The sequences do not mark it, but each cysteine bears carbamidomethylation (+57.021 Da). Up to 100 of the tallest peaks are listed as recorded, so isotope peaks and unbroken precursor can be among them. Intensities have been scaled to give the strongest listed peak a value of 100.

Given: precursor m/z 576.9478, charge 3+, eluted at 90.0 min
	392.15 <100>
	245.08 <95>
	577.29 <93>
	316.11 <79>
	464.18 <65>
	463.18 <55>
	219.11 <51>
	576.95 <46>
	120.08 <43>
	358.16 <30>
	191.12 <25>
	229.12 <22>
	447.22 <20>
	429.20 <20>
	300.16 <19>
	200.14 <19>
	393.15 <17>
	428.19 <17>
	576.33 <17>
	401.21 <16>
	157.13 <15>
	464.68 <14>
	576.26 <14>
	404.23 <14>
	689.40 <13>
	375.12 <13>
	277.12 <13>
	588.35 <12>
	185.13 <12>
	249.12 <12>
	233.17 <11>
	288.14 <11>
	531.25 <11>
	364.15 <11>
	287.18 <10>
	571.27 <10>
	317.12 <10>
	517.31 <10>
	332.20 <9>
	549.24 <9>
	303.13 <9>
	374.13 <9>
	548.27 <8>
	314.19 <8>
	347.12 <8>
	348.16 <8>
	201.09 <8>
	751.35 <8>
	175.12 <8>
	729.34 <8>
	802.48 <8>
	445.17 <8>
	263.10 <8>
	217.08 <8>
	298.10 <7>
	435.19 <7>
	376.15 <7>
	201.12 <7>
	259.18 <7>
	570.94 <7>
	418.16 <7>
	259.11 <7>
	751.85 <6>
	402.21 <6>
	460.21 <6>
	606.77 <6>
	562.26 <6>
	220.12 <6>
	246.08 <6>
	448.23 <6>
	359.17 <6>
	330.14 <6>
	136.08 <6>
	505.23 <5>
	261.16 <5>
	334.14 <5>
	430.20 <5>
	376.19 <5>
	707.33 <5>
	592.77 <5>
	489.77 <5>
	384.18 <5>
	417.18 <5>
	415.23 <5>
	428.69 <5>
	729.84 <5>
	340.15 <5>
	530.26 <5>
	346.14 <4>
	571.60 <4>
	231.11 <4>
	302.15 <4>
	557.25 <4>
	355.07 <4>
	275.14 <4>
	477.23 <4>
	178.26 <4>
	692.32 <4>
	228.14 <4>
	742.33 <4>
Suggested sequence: NIFTSPGGDLTAITGAR and a calcium ion in place of two protons (+37.947 Da), position not fixed by the fragments (toss-up, 40%)
Annotated peaks: 175.12 y1, 404.23 y4, 517.31 y5, 588.35 y6, 689.40 y7, 802.48 y8, 751.35 y15++, 228.14 b2, 200.14 a2, 570.94 precursor-H2O+++, 571.27 precursor-NH3+++, 576.95 precursor+++, 120.08 immonium F, 571.60 precursor-NH3+++ isotope, 751.85 y15++ isotope

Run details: The sample material stems from Moorella thermoacetica ATCC 39073. Proteomics of the Moorella thermoacetica-CdS photosynthetic biohybrid system, aiming to clarify electron transport, CO2 fixation and energy production. Sample conditions: strain: ATCC 39073. Protease used: trypsin. Note that the data were acquired on Orbitrap Fusion Lumos with HCD fragmentation.